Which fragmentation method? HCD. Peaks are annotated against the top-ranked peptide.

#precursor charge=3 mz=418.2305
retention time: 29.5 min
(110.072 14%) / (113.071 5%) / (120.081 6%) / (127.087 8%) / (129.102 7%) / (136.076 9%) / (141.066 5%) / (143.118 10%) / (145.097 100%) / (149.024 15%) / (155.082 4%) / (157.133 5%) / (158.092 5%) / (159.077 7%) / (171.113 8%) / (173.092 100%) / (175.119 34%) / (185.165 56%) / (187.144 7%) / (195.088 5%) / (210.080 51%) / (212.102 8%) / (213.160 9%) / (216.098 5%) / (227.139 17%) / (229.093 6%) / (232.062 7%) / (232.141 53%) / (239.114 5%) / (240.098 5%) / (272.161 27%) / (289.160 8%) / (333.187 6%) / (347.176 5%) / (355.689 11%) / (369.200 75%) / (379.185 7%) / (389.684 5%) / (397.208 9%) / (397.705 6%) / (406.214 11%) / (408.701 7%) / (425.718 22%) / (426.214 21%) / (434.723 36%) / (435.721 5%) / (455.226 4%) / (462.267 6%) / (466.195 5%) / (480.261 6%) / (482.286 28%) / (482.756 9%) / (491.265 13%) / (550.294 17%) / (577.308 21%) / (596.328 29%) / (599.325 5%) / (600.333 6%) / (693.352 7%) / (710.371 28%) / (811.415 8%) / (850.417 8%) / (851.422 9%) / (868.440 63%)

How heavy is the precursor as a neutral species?
The value is 1251.670 Da, the product of (m/z − 1.00728) and 3.

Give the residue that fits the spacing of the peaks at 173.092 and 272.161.
They sit 99.069 apart, and that matches valine (V) (residue mass 99.068).

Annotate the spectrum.
110.072 -> H immonium | 141.066 -> int GT-H2O | 143.118 -> int AV-CO | 145.097 -> a2 | 155.082 -> b2-H2O | 158.092 -> y1-NH3 | 159.077 -> int GT | 171.113 -> int AV | 173.092 -> b2 | 175.119 -> y1 | 185.165 -> int VI-CO | 195.088 -> int HG | 213.160 -> int VI | 216.098 -> int TN | 229.093 -> int NN | 232.141 -> y2 | 272.161 -> b3 | 347.176 -> y6-NH3++ | 355.689 -> y6++ | 369.200 -> y3 | 397.208 -> y7-H2O++ | 406.214 -> y7++ | 425.718 -> y8-H2O++ | 426.214 -> y8-NH3++ | 434.723 -> y8++ | 482.286 -> y4 | 482.756 -> y9-NH3++ | 491.265 -> y9++ | 596.328 -> y5 | 710.371 -> y6 | 811.415 -> y7 | 868.440 -> y8

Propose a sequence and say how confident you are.
TAVIGTNNIHGR
Confidence in the match: 99%
Alternatives: none found

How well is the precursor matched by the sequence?
Calculation gives m/z 418.2301, hence an error of +1.0 ppm.

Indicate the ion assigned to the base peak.
At m/z 173.092: b2, corresponding to the first 2 residues (TA), charge 1+.